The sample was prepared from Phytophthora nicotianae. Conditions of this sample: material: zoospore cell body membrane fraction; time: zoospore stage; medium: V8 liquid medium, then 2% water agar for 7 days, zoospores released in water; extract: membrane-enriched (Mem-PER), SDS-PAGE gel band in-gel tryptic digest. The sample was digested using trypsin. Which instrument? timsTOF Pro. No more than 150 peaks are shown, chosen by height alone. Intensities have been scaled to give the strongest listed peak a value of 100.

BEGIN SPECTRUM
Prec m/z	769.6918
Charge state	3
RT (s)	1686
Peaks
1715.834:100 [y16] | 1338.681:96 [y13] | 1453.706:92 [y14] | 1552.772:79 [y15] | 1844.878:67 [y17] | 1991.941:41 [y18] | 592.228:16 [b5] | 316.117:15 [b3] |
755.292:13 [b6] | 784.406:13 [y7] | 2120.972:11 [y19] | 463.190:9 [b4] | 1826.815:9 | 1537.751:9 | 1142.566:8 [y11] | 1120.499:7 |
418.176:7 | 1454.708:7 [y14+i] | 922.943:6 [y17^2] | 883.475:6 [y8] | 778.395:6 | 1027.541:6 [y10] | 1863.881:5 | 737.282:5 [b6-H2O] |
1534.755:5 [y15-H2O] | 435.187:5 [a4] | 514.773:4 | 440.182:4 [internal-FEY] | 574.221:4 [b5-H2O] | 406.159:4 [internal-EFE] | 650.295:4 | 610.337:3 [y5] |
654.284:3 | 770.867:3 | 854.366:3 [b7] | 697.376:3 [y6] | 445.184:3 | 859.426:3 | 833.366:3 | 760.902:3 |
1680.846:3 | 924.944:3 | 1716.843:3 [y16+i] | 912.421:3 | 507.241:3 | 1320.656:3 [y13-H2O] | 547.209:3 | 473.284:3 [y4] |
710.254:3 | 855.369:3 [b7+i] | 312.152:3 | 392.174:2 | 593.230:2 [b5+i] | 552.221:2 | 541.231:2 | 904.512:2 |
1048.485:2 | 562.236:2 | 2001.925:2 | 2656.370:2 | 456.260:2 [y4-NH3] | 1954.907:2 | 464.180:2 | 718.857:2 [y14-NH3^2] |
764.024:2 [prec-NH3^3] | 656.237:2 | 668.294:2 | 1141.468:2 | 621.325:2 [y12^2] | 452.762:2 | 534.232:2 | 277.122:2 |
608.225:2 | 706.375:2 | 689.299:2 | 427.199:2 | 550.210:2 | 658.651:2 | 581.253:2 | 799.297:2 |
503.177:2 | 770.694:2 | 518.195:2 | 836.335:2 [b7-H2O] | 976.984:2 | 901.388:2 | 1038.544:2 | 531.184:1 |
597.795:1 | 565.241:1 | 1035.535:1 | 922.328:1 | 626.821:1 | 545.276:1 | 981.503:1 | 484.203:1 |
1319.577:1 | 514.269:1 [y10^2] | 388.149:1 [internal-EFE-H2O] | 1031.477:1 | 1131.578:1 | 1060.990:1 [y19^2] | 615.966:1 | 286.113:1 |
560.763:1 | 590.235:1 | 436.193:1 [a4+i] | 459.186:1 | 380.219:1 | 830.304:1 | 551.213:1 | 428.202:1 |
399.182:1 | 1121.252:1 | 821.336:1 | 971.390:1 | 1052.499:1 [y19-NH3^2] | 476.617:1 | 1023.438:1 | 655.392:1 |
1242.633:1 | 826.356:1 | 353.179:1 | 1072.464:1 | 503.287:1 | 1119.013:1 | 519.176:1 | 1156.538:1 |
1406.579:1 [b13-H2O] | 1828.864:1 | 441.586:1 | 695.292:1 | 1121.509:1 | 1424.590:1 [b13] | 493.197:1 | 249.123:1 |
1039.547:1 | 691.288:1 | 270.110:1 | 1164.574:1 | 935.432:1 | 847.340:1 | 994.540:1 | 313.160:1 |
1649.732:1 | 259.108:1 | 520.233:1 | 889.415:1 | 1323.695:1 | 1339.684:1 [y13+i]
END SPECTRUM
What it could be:
* ADEFEYVDPVDGSVSSHQGIR, very high
Calculated mass: 2306.0451 Da
Share of listed intensity explained: 76%
Observed mass: 2306.054 Da